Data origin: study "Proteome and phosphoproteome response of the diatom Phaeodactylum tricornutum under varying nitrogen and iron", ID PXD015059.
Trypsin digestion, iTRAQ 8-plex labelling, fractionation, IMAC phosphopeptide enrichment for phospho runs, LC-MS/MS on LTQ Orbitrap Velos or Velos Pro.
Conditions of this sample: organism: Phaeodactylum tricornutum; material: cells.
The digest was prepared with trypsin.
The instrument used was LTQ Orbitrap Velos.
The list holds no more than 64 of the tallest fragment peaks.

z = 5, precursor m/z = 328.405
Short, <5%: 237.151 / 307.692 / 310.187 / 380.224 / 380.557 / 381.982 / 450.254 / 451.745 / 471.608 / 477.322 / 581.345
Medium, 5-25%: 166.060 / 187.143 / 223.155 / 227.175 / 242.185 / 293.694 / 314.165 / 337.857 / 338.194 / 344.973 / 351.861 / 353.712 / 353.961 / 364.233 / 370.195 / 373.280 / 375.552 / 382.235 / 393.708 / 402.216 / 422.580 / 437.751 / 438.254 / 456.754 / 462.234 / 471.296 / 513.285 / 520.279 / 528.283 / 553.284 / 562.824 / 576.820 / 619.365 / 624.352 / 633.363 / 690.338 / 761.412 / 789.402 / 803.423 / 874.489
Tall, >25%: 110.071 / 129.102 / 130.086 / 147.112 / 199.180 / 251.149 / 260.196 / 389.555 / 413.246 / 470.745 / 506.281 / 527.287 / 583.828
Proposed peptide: LLHIHQNRPGVLIK [99%]
Modified residues: none | Calculated monoisotopic mass: 1636.9889 Da | Backbone bonds with an ion: 9 of 13
Peak identities: 110.071 Imm-H | 129.102 y_1-H2O | 130.086 y_1-NH3 | 147.112 y_1 | 187.143 y_3^2 | 199.180 a_2 | 223.155 internal-LH-CO | 227.175 b_2 | 242.185 y_2-H2O | 251.149 internal-LH | 260.196 y_2 | 307.692 b_5^2 | 338.194 b_8^3 | 364.233 b_3 | 373.280 y_3 | 389.555 b_10^3 | 422.580 b_11^3 | 477.322 b_4 | 581.345 y_10^2 | 583.828 b_10^2 | 624.352 b_11-H2O^2 | 633.363 b_11^2